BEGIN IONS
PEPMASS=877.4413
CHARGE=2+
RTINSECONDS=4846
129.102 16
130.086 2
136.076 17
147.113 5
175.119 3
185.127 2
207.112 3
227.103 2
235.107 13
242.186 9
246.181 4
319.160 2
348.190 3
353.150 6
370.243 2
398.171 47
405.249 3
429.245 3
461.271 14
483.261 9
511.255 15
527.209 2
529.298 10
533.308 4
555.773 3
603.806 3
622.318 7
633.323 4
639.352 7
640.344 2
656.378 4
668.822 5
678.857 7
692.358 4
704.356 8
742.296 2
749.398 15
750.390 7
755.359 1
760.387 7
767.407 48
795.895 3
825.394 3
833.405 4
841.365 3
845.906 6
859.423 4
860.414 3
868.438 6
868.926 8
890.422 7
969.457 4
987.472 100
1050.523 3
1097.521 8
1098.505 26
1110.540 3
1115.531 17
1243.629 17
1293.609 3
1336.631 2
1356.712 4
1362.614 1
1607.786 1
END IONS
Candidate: YAYLKQPGEAGDSQVK
How sure: 99%
Chemical formula: C78H120N20O26; Calculated monoisotopic mass: 1752.8683 Da; Intensity explained: 84%; Precursor neutral mass: 1752.868 Da; Residues whose order the peaks leave open: Y1-A2, G11-D12, S13-Q14
Identified fragments: 129.10 is y1-H2O+, 130.09 is y1-NH3+, 136.08 is immonium Y, 147.11 is y1+, 207.11 is a2+, 235.11 is b2+, 242.19 is internal LK, 246.18 is y2+, 348.19 is internal AYL, 370.24 is internal LKQ, 398.17 is b3+, 405.25 is internal YLK, 461.27 is y4+, 483.26 is a4+, 511.26 is b4+, 527.21 is internal PGEAGD, 533.31 is internal YLKQ, 622.32 is y12++, 633.32 is y6+, 639.35 is b5+, 678.86 is y13++, 704.36 is y7+, 749.40 is b6-H2O+, 760.39 is y14++, 767.41 is b6+, 833.41 is y8+, 868.44 is parent-H2O++, 868.93 is parent-NH3++, 890.42 is y9+, 969.46 is y10-H2O+, 987.47 is y10+, 1050.52 is b9+, 1097.52 is y11-H2O+, 1098.51 is y11-NH3+, 1115.53 is y11+, 1243.63 is y12+, 1293.61 is b12+, 1356.71 is y13+

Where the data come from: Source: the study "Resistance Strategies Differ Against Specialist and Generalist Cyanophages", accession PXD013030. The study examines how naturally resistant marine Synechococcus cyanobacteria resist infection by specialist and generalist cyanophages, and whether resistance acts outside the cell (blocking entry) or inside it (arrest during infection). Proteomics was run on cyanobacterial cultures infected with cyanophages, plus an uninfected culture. Recorded for this sample: organism: Synechococcus; treatment: cyanophage infection. The digestion used trypsin. Acquired on Q Exactive with HCD.